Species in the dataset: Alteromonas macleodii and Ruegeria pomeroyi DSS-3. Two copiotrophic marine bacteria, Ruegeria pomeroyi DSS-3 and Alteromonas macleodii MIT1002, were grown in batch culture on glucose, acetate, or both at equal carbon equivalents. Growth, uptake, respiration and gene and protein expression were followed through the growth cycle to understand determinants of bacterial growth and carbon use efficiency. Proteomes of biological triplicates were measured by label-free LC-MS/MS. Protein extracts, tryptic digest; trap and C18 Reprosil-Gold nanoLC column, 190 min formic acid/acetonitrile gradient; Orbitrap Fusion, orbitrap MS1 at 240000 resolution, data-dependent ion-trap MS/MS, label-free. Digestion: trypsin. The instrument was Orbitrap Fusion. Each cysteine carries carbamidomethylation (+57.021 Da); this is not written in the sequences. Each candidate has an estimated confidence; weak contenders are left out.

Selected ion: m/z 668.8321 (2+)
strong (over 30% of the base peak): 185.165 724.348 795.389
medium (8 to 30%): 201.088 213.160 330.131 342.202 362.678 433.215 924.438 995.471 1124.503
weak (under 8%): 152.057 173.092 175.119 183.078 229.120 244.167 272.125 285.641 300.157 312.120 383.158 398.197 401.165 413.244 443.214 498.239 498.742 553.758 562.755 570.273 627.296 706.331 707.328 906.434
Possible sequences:
1) LVEAEAPGHGGSGR: very high
Mods: none | Elemental formula: C55H89N19O20 | Theoretical neutral mass: 1335.6531 Da | Error: -2.6 ppm | Share of listed intensity explained: 95% | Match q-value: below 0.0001 | Measured neutral mass: 1335.650 Da | Order not fixed by the main ion series: L1-V2, G10-G13
Ion assignments:
173.092: int. EA-CO
175.119: y1
183.078: int. EA-H2O
185.165: a2
201.088: int. EA
213.160: b2
229.120: int. VE
272.125: int. AEA
300.157: int. VEA
312.120: int. EAE-H2O
330.131: int. EAE
342.202: b3
362.678: y8^2+
398.197: y9^2+
401.165: int. EAEA
413.244: b4
433.215: y5
498.239: y11^2+
498.742: y11^2+ 13C
553.758: y12-H2O^2+
562.755: y12^2+
570.273: y6
627.296: y7
706.331: y8-H2O
707.328: y8-NH3
724.348: y8
795.389: y9
924.438: y10
995.471: y11
1124.503: y12